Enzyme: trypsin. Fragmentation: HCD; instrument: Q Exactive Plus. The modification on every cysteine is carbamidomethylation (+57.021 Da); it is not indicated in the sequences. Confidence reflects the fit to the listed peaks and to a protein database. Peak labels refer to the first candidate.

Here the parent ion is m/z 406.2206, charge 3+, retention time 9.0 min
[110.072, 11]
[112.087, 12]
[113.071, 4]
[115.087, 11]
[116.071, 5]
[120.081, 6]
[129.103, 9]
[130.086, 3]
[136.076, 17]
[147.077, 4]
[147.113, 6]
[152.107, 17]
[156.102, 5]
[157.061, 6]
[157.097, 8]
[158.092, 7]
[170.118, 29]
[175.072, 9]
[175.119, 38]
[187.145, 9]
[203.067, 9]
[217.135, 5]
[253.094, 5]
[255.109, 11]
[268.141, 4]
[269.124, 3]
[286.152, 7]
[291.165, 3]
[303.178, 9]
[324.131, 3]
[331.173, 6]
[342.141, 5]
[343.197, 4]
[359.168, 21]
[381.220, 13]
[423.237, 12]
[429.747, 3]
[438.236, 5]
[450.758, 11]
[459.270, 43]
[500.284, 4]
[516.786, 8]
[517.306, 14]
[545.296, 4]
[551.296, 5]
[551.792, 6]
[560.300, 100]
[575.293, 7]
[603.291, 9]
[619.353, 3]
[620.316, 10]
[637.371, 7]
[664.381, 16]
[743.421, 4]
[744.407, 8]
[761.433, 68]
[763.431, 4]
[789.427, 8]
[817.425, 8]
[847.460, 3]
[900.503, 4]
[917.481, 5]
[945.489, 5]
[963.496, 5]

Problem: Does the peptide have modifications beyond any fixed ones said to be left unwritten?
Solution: Yes, the peptide carries hydroxyisobutyrylation on K7.

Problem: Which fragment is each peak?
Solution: imm. R-NH3 = 112.09, imm. F = 120.08, a2 = 157.10, y1-NH3 = 158.09, int(SD-CO) = 175.07, y1 = 175.12, int(SD) = 203.07, y2-NH3 = 286.15, y2 = 303.18, int(K[hydroxyisobutyryl]Q) = 343.20, int(SDR) = 359.17, y5++ = 381.22, y6-NH3++ = 450.76, y6++ = 459.27, y3-NH3 = 500.28, y7++ = 516.79, y3 = 517.31, y8-H2O++ = 551.30, y8-NH3++ = 551.79, y8++ = 560.30, y4 = 664.38, y5-NH3 = 744.41, y5 = 761.43, y6-NH3 = 900.50

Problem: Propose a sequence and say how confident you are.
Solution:
1) PSDRPFK[hydroxyisobutyryl]QR - strong, 90%

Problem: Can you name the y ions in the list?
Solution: y1, y2, y3, y4, y5, y6, y7 and y8.

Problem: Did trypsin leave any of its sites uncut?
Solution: No missed cleavages.